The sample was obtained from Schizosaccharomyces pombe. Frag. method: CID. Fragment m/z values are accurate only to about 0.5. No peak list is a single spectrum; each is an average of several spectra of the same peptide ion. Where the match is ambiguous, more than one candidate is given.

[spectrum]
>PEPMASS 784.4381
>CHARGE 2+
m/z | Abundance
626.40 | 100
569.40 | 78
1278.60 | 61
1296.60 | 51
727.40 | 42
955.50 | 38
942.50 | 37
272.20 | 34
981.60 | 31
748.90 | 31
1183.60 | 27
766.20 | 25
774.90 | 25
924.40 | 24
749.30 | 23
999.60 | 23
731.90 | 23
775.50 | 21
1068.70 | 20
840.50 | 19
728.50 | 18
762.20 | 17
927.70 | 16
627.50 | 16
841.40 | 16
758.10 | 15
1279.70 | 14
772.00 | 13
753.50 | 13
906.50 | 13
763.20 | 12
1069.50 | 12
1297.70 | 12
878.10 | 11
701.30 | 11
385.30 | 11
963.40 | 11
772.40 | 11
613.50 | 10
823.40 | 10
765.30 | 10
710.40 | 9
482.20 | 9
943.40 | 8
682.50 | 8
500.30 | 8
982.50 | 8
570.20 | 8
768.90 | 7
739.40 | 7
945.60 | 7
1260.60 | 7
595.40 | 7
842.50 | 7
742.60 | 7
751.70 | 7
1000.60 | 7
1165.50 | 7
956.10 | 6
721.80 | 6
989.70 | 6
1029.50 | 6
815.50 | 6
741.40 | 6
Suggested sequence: TGILDIDLTGPSIPR (near certain)
Modified residues: none
Share of listed intensity explained: 62%
Backbone bonds with an ion: 7 of 14
Species: Schizosaccharomyces pombe
Stretches of unproven order: T1-I3, L4-D5, P11-R15
Peak assignments: 569.40 (y5) | 626.40 (y6) | 727.40 (y7) | 840.50 (y8) | 955.50 (y9) | 1068.70 (y10) | 1296.60 (y12) | 500.30 (b5) | 613.50 (b6) | 942.50 (b9) | 999.60 (b10) | 482.20 (b5-18) | 595.40 (b6-18) | 981.60 (b10-18) | 1278.60 (b13-18) | 272.20 (y2 or b3) | 385.30 (y3 or b4) | 710.40 (b7-18 or y7-17) | 823.40 (b8-18 or y8-17) | 1183.60 (y11 or b12) | 775.50 (precursor-18(2+)) | 627.50 (y6 isotope) | 728.50 (y7 isotope) | 943.40 (b9 isotope) | 982.50 (b10-18 isotope) | 1000.60 (b10 isotope) | 1069.50 (y10 isotope) | 1297.70 (y12 isotope)